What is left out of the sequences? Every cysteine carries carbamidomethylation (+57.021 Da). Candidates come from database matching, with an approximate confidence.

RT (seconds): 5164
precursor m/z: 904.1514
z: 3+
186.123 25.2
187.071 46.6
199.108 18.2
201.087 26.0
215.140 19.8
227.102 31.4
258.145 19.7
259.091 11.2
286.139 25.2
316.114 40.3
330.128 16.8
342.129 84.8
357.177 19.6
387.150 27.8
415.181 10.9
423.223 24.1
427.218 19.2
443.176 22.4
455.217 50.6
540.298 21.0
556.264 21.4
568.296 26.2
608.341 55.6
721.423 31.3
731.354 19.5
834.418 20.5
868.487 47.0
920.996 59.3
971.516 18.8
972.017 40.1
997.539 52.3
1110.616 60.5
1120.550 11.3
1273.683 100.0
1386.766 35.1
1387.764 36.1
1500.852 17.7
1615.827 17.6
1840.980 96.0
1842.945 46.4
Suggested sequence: AVVGEEALTPEDLLYLEFLGKFEK, highly likely, 90%
Molecular formula: C127H196N26O39 | Protein match: Vacuolar proton pump subunit B (DPMN_165853, A0A9D4EXM6) | Taxon: Dreissena polymorpha | Order not shown by the fragments: A1-L8, P10-L13, G20-K21, F22-K24
Assignments:
186.12  int GK
187.07  int GE
199.11  int TP
201.09  int EA
215.14  int LT
227.10  int PE
258.15  y2-H2O
259.09  int EE
286.14  int VGE
316.11  int GEE
330.13  int EEA
342.13  int PED
387.15  int GEEA
415.18  int VGEE
423.22  y3
443.18  int TPED
455.22  int PEDL
568.30  int PEDLL
608.34  y5
721.42  y6
868.49  y7
921.00  y15++
971.52  y16++
972.02  y16++ 13C
997.54  y8
1110.62  y9
1273.68  y10
1386.77  y11
1387.76  y11 13C
1840.98  y15
1842.95  b17

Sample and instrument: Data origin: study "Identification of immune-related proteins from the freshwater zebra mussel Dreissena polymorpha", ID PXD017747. The sample was taken from Dreissena polymorpha. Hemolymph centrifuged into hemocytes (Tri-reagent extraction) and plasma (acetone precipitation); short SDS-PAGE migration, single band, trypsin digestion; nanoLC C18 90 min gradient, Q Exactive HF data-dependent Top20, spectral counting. The digestion used trypsin. Run on Q Exactive HF.